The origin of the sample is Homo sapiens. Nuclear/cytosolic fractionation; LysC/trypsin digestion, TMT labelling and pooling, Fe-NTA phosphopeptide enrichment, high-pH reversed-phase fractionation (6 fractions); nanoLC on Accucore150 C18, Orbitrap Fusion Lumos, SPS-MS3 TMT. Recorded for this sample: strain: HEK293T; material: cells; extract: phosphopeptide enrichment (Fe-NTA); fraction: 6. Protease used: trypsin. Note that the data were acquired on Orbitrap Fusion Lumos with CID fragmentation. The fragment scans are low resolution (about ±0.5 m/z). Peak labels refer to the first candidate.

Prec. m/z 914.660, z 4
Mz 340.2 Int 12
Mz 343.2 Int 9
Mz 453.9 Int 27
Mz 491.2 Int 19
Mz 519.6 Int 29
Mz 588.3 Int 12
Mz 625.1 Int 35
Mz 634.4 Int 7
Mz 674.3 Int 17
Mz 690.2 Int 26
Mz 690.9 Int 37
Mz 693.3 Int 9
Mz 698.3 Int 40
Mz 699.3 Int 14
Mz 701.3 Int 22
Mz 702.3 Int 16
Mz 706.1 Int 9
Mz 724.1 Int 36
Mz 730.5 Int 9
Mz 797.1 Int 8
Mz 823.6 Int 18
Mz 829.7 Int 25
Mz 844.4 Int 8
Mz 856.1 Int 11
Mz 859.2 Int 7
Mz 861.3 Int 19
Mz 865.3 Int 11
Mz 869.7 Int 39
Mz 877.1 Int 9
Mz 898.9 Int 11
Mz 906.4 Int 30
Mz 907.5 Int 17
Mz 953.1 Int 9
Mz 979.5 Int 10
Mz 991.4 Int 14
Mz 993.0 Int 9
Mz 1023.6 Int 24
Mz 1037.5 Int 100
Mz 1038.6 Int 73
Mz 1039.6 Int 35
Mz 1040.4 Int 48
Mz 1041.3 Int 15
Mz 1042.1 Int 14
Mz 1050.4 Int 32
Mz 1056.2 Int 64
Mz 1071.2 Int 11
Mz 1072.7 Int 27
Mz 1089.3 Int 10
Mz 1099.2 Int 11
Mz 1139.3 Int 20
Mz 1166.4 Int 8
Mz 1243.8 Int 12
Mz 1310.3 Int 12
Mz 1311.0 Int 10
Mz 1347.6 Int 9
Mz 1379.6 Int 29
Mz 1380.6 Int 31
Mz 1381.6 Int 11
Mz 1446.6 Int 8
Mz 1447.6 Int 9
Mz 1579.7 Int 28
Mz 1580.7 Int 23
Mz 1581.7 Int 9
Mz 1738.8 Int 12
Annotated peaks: 491.2 (y(4)) | 859.2 (y(8)) | 1579.7 (y(16)) | 343.2 (b(1) +[+229.1629]-L) | 634.4 (b(3) +YQ) | 906.4 (b(7)) | 453.9 (b(7)^2+) | 1037.5 (b(8) +M) | 625.1 (b(11)^2+ +PGG) | 1379.6 (b(12) +M) | 1166.4 (y(11)-18) | 907.5 (b(7) M+1) | 1038.6 (b(8) M+1) | 1380.6 (b(12) M+1) | 1580.7 (y(16) M+1)
Proposed peptide: [+229.1629]-LYQSAGGMPGGMPGGFPGGGAPPSGGASS[+79.9663]GPTIEEVD
Match probability: 25%
Alternative assignments: [+229.1629]-LYQSAGGMPGGMPGGFPGGGAPPSGGAS[+79.9663]SGPTIEEVD (confidence 15%); [+229.1629]-LYQSAGGMPGGMPGGFPGGGAPPSGGASSGPT[+79.9663]IEEVD (confidence 10%); [+229.1629]-LYQSAGGMPGGMPGGFPGGGAPPS[+79.9663]GGASSGPTIEEVD (confidence 5%)
Precursor neutral mass: 3654.611 Da